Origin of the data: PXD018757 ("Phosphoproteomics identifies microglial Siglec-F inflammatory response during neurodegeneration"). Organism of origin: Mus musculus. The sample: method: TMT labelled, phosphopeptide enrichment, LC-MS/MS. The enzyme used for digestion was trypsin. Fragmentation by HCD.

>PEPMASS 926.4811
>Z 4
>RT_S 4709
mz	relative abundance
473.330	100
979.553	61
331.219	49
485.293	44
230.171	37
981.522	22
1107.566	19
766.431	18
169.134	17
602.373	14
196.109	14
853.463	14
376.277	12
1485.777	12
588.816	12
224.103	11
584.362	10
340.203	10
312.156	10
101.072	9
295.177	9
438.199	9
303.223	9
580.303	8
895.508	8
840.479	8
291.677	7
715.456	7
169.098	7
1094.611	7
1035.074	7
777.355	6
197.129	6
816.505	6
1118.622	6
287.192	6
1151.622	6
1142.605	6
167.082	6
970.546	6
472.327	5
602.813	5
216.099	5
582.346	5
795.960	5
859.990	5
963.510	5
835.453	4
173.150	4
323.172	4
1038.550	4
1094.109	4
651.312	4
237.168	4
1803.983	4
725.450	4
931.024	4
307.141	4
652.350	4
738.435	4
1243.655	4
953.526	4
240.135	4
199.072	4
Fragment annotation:
101.072: Imm-Q
169.098: int. PA
169.134: int. PV-CO
197.129: int. PV
216.099: int. SQ
230.171: tag ion
237.168: y(2)++
240.135: int. PAA
303.223: a(1)
312.156: int. PVD
331.219: b(1)
376.277: y(1)
473.330: y(2)
485.293: b(3)
582.346: b(4)
584.362: y(3)-H2O
602.373: y(3)
715.456: y(4)
725.450: int. PAAQK[TMT6plex]
738.435: a(6)
766.431: b(6)
795.960: y(10)++
816.505: y(5)
835.453: b(7)-H2O
840.479: int. PAAQK[TMT6plex]D
853.463: b(7)
859.990: y(11)++
895.508: y(12)++
931.024: y(13)++
953.526: a(8)
963.510: b(8)-H2O
970.546: y(14)-H2O++
979.553: y(14)++
981.522: b(8)
1035.074: y(15)-NH3++
1038.550: b(9)
1094.109: y(16)++
1094.611: y(16)++ M+1
1107.566: b(10)-H3PO4
1118.622: y(8)
1142.605: y(17)-H2O++
1151.622: y(17)++
Candidates:
#1 [TMT6plex]-TPGPPSSQGS[Phospho]PVDTQPAAQK[TMT6plex]DSSQTLEPK[TMT6plex] (99%)
Modified residues: a TMT 6/10/11-plex tag on the N-terminus, phosphorylation on S10, a TMT 6/10/11-plex tag on K20 and a TMT 6/10/11-plex tag on K29
Mass error: +5.3 ppm
From protein: Synaptojanin-1 (Synj1, Q8CHC4)
Protein positions: 1075-1103
Measured neutral mass: 3701.895 Da
Residues whose order the peaks leave open: P2-G3, P5-S6, S10-V12, T14-Q15, K20-D21, S22-Q24